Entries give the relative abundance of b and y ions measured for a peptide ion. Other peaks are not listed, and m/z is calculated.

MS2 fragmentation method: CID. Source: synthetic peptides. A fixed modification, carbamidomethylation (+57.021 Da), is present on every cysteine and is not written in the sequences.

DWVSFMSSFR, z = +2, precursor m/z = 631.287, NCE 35
m/z:302.114 h:62 ann:b2
m/z:314.150 h:1 ann:y5^2+
m/z:322.187 h:12 ann:y2
m/z:387.684 h:9 ann:y6^2+
m/z:401.182 h:33 ann:b3
m/z:409.219 h:30 ann:y3
m/z:431.200 h:4 ann:y7^2+
m/z:480.734 h:6 ann:y8^2+
m/z:488.214 h:20 ann:b4
m/z:496.251 h:55 ann:y4
m/z:573.774 h:11 ann:y9^2+
m/z:627.292 h:6 ann:y5
m/z:766.323 h:29 ann:b6
m/z:774.360 h:36 ann:y6
m/z:853.355 h:21 ann:b7
m/z:861.392 h:100 ann:y7
m/z:940.387 h:3 ann:b8
m/z:960.461 h:70 ann:y8
m/z:1087.455 h:4 ann:b9

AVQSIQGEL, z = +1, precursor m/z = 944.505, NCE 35
m/z:299.171 h:2 ann:b3
m/z:386.203 h:5 ann:b4
m/z:446.225 h:13 ann:y4
m/z:499.287 h:26 ann:b5
m/z:559.309 h:7 ann:y5
m/z:627.346 h:20 ann:b6
m/z:646.341 h:12 ann:y6
m/z:684.367 h:18 ann:b7
m/z:774.399 h:19 ann:y7
m/z:813.410 h:100 ann:b8

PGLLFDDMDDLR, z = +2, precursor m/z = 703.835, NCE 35
m/z:268.166 h:24 ann:b3
m/z:288.203 h:60 ann:y2
m/z:381.250 h:16 ann:b4
m/z:382.666 h:3 ann:y6^2+
m/z:403.230 h:10 ann:y3
m/z:518.257 h:5 ann:y4
m/z:528.318 h:14 ann:b5
m/z:570.255 h:2 ann:y9^2+
m/z:626.798 h:1 ann:y10^2+
m/z:643.345 h:25 ann:b6
m/z:649.297 h:24 ann:y5
m/z:655.308 h:1 ann:y11^2+
m/z:758.372 h:13 ann:b7
m/z:764.324 h:40 ann:y6
m/z:879.351 h:61 ann:y7
m/z:889.412 h:2 ann:b8
m/z:1004.439 h:11 ann:b9
m/z:1026.420 h:100 ann:y8
m/z:1119.466 h:81 ann:b10
m/z:1139.504 h:33 ann:y9
m/z:1232.550 h:2 ann:b11
m/z:1252.588 h:6 ann:y10
m/z:1309.609 h:7 ann:y11

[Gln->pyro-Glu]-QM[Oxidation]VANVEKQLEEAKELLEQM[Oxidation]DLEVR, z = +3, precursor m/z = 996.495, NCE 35
m/z:358.143 h:20 ann:b3
m/z:389.692 h:3 ann:y6^2+
m/z:403.230 h:15 ann:y3
m/z:429.180 h:16 ann:b4
m/z:450.218 h:1 ann:b8^2+
m/z:453.721 h:4 ann:y7^2+
m/z:514.247 h:3 ann:b9^2+
m/z:516.314 h:38 ann:y4
m/z:518.242 h:5 ann:y8^2+
m/z:543.223 h:13 ann:b5
m/z:570.790 h:10 ann:b10^2+
m/z:574.784 h:4 ann:y9^2+
m/z:631.341 h:26 ann:y5
m/z:635.311 h:5 ann:b11^2+
m/z:642.292 h:58 ann:b6
m/z:695.848 h:7 ann:y11^2+
m/z:699.832 h:15 ann:b12^2+
m/z:735.351 h:5 ann:b13^2+
m/z:759.895 h:12 ann:y12^2+
m/z:771.334 h:11 ann:b7
m/z:778.376 h:38 ann:y6
m/z:795.414 h:31 ann:y13^2+
m/z:799.398 h:9 ann:b14^2+
m/z:859.935 h:11 ann:y14^2+
m/z:863.919 h:21 ann:b15^2+
m/z:899.429 h:7 ann:b8
m/z:906.435 h:81 ann:y7
m/z:920.461 h:26 ann:b16^2+
m/z:924.456 h:16 ann:y15^2+
m/z:977.004 h:26 ann:b17^2+
m/z:980.998 h:13 ann:y16^2+
m/z:1027.488 h:19 ann:b9
m/z:1035.478 h:100 ann:y8
m/z:1041.525 h:18 ann:b18^2+
m/z:1045.028 h:17 ann:y17^2+
m/z:1105.554 h:17 ann:b19^2+
m/z:1109.075 h:39 ann:y18^2+
m/z:1140.572 h:23 ann:b10
m/z:1148.562 h:73 ann:y9
m/z:1173.597 h:43 ann:y19^2+
m/z:1179.072 h:6 ann:b20^2+
m/z:1223.131 h:22 ann:y20^2+
m/z:1236.585 h:48 ann:b21^2+
m/z:1261.646 h:52 ann:y10
m/z:1269.614 h:20 ann:b11
m/z:1280.152 h:9 ann:y21^2+
m/z:1293.127 h:8 ann:b22^2+
m/z:1315.671 h:11 ann:y22^2+
m/z:1357.649 h:26 ann:b23^2+
m/z:1365.205 h:6 ann:y23^2+
m/z:1390.688 h:36 ann:y11
m/z:1398.657 h:21 ann:b12
m/z:1407.183 h:14 ann:b24^2+
m/z:1438.723 h:3 ann:y24^2+
m/z:1469.694 h:25 ann:b13
m/z:1518.783 h:6 ann:y12
m/z:1589.820 h:3 ann:y13
m/z:1597.789 h:7 ann:b14
m/z:1718.863 h:3 ann:y14
m/z:1726.832 h:1 ann:b15
m/z:1839.916 h:1 ann:b16
m/z:1847.906 h:2 ann:y15
m/z:1953.000 h:1 ann:b17

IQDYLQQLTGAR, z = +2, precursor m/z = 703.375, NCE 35
m/z:242.150 h:17 ann:b2
m/z:246.156 h:4 ann:y2
m/z:303.178 h:27 ann:y3
m/z:357.177 h:20 ann:b3
m/z:387.217 h:4 ann:y7^2+
m/z:404.225 h:49 ann:y4
m/z:443.759 h:2 ann:y8^2+
m/z:517.309 h:40 ann:y5
m/z:520.240 h:16 ann:b4
m/z:525.291 h:3 ann:y9^2+
m/z:582.804 h:7 ann:y10^2+
m/z:633.324 h:32 ann:b5
m/z:645.368 h:58 ann:y6
m/z:646.833 h:38 ann:y11^2+
m/z:761.383 h:21 ann:b6
m/z:773.426 h:79 ann:y7
m/z:886.510 h:50 ann:y8
m/z:889.441 h:22 ann:b7
m/z:1002.525 h:28 ann:b8
m/z:1049.574 h:30 ann:y9
m/z:1103.573 h:22 ann:b9
m/z:1160.595 h:11 ann:b10
m/z:1164.601 h:100 ann:y10
m/z:1231.632 h:16 ann:b11

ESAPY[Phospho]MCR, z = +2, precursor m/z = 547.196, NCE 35
m/z:403.640 h:100 ann:y5^2+
m/z:439.158 h:9 ann:y6^2+
m/z:466.190 h:1 ann:y3
m/z:806.273 h:8 ann:y5

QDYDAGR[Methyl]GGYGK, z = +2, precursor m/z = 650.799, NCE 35
m/z:204.134 h:2 ann:y2
m/z:244.093 h:4 ann:b2
m/z:367.198 h:2 ann:y3
m/z:390.212 h:63 ann:y8^2+
m/z:407.156 h:4 ann:b3
m/z:410.683 h:1 ann:b7^2+
m/z:447.725 h:2 ann:y9^2+
m/z:467.704 h:2 ann:b9^2+
m/z:481.241 h:12 ann:y5
m/z:522.183 h:22 ann:b4
m/z:529.257 h:100 ann:y10^2+
m/z:549.236 h:4 ann:b10^2+
m/z:577.747 h:25 ann:b11^2+
m/z:586.770 h:14 ann:y11^2+
m/z:593.220 h:13 ann:b5
m/z:708.379 h:10 ann:y7
m/z:779.416 h:49 ann:y8
m/z:820.358 h:2 ann:b7
m/z:877.380 h:1 ann:b8
m/z:894.443 h:9 ann:y9
m/z:934.401 h:4 ann:b9
m/z:1057.506 h:10 ann:y10
m/z:1097.465 h:8 ann:b10
m/z:1154.486 h:5 ann:b11
m/z:1172.533 h:4 ann:y11

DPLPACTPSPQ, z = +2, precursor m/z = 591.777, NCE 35
m/z:213.087 h:3 ann:b2
m/z:244.129 h:62 ann:y2
m/z:326.171 h:17 ann:b3
m/z:331.161 h:5 ann:y3
m/z:423.224 h:2 ann:b4
m/z:428.214 h:29 ann:y4
m/z:494.261 h:25 ann:b5
m/z:529.262 h:70 ann:y5
m/z:654.292 h:75 ann:b6
m/z:689.292 h:34 ann:y6
m/z:755.339 h:39 ann:b7
m/z:760.329 h:5 ann:y7
m/z:852.392 h:5 ann:b8
m/z:857.382 h:34 ann:y8
m/z:939.424 h:100 ann:b9
m/z:970.466 h:2 ann:y9
m/z:1036.477 h:19 ann:b10

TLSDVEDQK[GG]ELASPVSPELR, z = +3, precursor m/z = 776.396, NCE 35
m/z:288.203 h:6 ann:y2
m/z:302.171 h:3 ann:b3
m/z:399.229 h:28 ann:y7^2+
m/z:417.246 h:3 ann:y3
m/z:442.745 h:14 ann:y8^2+
m/z:514.298 h:16 ann:y4
m/z:516.266 h:9 ann:b5
m/z:599.327 h:2 ann:y11^2+
m/z:601.330 h:24 ann:y5
m/z:630.291 h:4 ann:b10^2+
m/z:645.309 h:12 ann:b6
m/z:686.833 h:14 ann:b11^2+
m/z:700.399 h:14 ann:y6
m/z:720.396 h:5 ann:y12^2+
m/z:722.352 h:27 ann:b12^2+
m/z:760.336 h:7 ann:b7
m/z:765.868 h:27 ann:b13^2+
m/z:797.452 h:100 ann:y7
m/z:814.394 h:1 ann:b14^2+
m/z:841.939 h:3 ann:y14^2+
m/z:863.928 h:6 ann:b15^2+
m/z:884.484 h:56 ann:y8
m/z:888.395 h:7 ann:b8
m/z:906.460 h:22 ann:y15^2+
m/z:907.444 h:7 ann:b16^2+
m/z:955.521 h:23 ann:y9
m/z:1013.508 h:7 ann:y17^2+
m/z:1057.024 h:34 ann:y18^2+
m/z:1068.605 h:4 ann:y10
m/z:1130.532 h:3 ann:b9
m/z:1197.647 h:1 ann:y11
m/z:1259.575 h:4 ann:b10
m/z:1372.659 h:2 ann:b11
m/z:1443.696 h:5 ann:b12
m/z:1530.728 h:7 ann:b13